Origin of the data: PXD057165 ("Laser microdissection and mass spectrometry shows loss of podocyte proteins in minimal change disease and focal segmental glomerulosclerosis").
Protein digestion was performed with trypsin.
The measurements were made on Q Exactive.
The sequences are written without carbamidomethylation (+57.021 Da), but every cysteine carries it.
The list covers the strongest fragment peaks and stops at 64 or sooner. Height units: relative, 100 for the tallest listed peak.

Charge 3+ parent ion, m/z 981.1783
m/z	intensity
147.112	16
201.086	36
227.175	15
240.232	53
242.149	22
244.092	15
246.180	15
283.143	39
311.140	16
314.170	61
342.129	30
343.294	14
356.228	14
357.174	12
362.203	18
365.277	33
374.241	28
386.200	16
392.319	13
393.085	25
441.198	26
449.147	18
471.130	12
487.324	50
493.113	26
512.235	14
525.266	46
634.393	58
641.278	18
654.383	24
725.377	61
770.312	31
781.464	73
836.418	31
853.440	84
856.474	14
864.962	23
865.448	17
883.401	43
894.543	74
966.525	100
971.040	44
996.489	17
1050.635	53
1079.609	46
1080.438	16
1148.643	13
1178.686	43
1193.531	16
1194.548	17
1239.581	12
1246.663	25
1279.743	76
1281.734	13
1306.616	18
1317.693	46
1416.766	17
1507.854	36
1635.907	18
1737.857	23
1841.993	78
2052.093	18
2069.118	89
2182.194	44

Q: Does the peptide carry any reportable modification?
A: Yes, formylation on K17.

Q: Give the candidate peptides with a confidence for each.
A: FYPEDVAEELIQDITQK[Formyl]LFFLQVK
P(correct): 0.90

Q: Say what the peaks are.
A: 1279.743 [y10]; 894.543 [y7]; 781.464 [y6]; 634.393 [y5]; 1050.635 [y8]; 487.324 [y4]; 1178.686 [y9]; 283.143 [a2]; 1507.854 [y12]; 342.129 [internal PED]; 374.241 [y3]; 441.198 [internal PEDV]; 1635.907 [y13]; 1306.616 [b11]; 641.278 [internal PEDVAE]; 1193.531 [b10]; 147.112 [y1]; 1080.438 [b9]; 386.200 [internal TQK[Formyl]]; 311.140 [b2]; 246.180 [y2]; 356.228 [y3-H2O]; 512.235 [internal PEDVA]; 357.174 [internal IQD]